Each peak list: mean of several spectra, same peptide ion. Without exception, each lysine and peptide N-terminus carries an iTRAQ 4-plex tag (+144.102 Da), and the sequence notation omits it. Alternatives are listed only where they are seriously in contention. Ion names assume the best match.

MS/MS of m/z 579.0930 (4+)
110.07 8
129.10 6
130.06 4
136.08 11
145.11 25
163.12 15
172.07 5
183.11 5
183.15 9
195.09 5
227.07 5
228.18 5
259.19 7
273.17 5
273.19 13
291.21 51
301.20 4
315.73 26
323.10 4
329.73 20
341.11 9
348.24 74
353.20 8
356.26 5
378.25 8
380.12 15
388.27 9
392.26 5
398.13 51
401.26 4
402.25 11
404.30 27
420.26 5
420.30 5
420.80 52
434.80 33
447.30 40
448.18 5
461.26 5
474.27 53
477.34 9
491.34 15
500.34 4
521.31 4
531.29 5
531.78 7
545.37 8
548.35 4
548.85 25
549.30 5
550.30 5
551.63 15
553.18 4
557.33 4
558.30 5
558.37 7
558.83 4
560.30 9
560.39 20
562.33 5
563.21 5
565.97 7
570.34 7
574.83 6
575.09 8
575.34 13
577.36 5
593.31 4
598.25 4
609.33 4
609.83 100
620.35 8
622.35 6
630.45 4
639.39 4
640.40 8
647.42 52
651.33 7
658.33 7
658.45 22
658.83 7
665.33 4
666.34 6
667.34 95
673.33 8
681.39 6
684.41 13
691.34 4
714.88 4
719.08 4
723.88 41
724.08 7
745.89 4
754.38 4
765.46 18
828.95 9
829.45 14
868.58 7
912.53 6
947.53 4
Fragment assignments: y1 +K at 291.21 | y2 +E at 420.26 | y3 +E at 549.30 | y4²⁺ +R at 353.20 | y6 +LE at 947.53 | y6²⁺ at 474.27 | y7²⁺ +D at 531.78 | y9²⁺ +GV at 609.83 | b1 +Q at 273.17 | b2 +K at 545.37 | b2²⁺ at 273.19 | b3 +L at 658.45 | b3²⁺ at 329.73 | b4²⁺ +P at 378.25 | b5 +I at 868.58 | b5²⁺ at 434.80 | b6²⁺ +I at 491.34 | y2-H2O at 402.25 | y3-H2O at 531.29 | y10-NH3²⁺ at 658.33 | y11-NH3²⁺ at 714.88 | a3 at 630.45 | precursor-NH3⁴⁺ at 574.83 | tag ion at 145.11 | precursor-NH3⁴⁺ M+1 at 575.09 | precursor-NH3⁴⁺ M+2 at 575.34 | y10-NH3²⁺ M+1 at 658.83
Best match: QKLPIINGVDLEREEK
Estimated confidence: firm
PTMs: only the fixed ones | Matched intensity: 33% | Bonds covered: 13 of 15 | Order taken from the database: G8-V9, L11-E12

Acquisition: The sample was taken from Plasmodium falciparum. Fragmentation by HCD.